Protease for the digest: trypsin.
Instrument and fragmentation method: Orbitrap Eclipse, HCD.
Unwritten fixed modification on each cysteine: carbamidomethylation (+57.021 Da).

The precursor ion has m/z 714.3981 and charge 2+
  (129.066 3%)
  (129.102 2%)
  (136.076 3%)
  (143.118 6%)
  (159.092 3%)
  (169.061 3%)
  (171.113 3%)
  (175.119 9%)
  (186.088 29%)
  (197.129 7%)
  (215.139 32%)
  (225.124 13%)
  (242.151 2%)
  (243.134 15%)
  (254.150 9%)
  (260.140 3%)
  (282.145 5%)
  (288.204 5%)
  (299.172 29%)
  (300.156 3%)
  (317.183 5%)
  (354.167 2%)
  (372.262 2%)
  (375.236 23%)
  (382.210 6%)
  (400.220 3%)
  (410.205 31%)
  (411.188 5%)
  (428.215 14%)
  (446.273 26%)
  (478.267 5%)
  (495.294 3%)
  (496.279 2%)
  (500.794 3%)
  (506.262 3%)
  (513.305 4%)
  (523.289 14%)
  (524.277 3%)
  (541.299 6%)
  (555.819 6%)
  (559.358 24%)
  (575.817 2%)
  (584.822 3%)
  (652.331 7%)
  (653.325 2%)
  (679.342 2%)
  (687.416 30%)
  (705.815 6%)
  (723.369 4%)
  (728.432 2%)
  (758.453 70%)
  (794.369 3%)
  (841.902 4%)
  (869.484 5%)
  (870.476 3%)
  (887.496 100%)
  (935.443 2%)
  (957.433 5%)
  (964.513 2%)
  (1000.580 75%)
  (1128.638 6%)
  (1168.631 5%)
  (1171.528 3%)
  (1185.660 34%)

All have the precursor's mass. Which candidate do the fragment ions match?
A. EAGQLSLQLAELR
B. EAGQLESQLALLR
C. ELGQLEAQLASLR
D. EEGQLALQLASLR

Option C: ELGQLEAQLASLR. b and y ions matched to peaks: 2 for A, 2 for B, 16 for C and 6 for D.

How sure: 99%
Peaks accounted for: y1 175.119 | y2 288.204 | y3 375.236 | y4 446.273 | y5 559.358 | y6 687.416 | y7 758.453 | y8 887.496 | y9 1000.580 | y9(2+) 500.794 | y10 1128.638 | y11 1185.660 | b2 243.134 | b3 300.156 | b4 428.215 | b5 541.299 | y8-H2O 869.484 | y8-NH3 870.476 | y10-H2O(2+) 555.819 | y11-NH3 1168.631 | y11-NH3(2+) 584.822 | b2-H2O 225.124 | b3-H2O 282.145 | b4-H2O 410.205 | b4-NH3 411.188 | b5-H2O 523.289 | b5-NH3 524.277 | b6-H2O 652.331 | b7-H2O 723.369 | b9-H2O 964.513 | a2 215.139 | a4 400.220 | a5 513.305 | internal-LG-CO 143.118 | internal-LG 171.113 | internal-GQ 186.088 | internal-QL 242.151 | internal-LGQ 299.172